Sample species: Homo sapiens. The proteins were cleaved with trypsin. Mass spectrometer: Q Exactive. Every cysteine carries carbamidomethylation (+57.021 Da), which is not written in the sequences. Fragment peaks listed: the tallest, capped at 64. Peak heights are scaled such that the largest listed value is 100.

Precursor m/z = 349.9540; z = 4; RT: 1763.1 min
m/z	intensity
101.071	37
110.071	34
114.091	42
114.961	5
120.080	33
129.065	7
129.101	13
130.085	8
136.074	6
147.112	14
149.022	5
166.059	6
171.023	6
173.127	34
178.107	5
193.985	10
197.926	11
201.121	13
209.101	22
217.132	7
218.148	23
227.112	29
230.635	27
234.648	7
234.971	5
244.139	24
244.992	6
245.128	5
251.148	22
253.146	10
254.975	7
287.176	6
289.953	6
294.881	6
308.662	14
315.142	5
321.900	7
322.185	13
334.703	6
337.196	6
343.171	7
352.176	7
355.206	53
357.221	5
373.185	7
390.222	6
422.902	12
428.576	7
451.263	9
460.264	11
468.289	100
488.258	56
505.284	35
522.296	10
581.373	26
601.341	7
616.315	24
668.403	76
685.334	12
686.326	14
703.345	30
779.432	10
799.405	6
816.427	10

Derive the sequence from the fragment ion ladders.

A neutral mass of 1395.787 Da follows from the precursor at m/z 349.9540 with charge 4+.

The y ions, taken from the C-terminus, build up from water plus a proton (19.018):
y1 147.112: +128.094 = K
y2 218.148: +71.036 = A
y3 355.206: +137.058 = H
y4 468.289: +113.083 = L/I
y5 581.373: +113.084 = L/I
y6 668.403: +87.030 = S
From the last y ion to the whole peptide (MH+): 728.39 = unidentified residues

b series from the N-terminal end, starting value H+ (1.007):
b2 201.121: +200.114 = tentatively L/I + S, or T + V, order unknown
b3 357.221: +156.100 = R
b5 601.341: +244.120 = tentatively F + P, or L/I + M, order unknown
b7 816.427: +215.086 = tentatively N + T, or Q + S, order unknown

Given the precursor mass, the b ion at 601.341 and the y ion at 668.403 break bonds that are 128.06 apart: Q

That gives <gap 200.114>R<gap 244.120>QSLLHAK; these steps do not settle the rest. L = Leu or Ile.

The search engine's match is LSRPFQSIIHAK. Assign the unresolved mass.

The gap of 200.114 is LS, calculated 200.116.
The gap of 244.120 is PF, calculated 244.121.
The whole peptide comes to 1395.799 Da, against 1395.787 measured.

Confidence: 99%
Explained peaks:
y4 468.29
y6 668.40
internal SRPF 488.26
y3 355.21
immonium Q 101.07
a2 173.13
immonium H 110.07
immonium F 120.08
y5 581.37
internal SR 244.14
y2 218.15
internal IH 251.15
internal HA 209.10
y1 147.11
y1-H2O 129.10
b2 201.12
internal IHA 322.19
b7 816.43
y7-NH3 779.43
y4-NH3 451.26
y1-NH3 130.09
internal PFQ 373.19
y11³⁺ 428.58
b5 601.34
internal PF-CO 217.13
y4²⁺ 234.65
y6²⁺ 334.70
b7-NH3 799.41
y7-NH3²⁺ 390.22
y3-H2O 337.20
b3 357.22
internal PF 245.13
y3²⁺ 178.11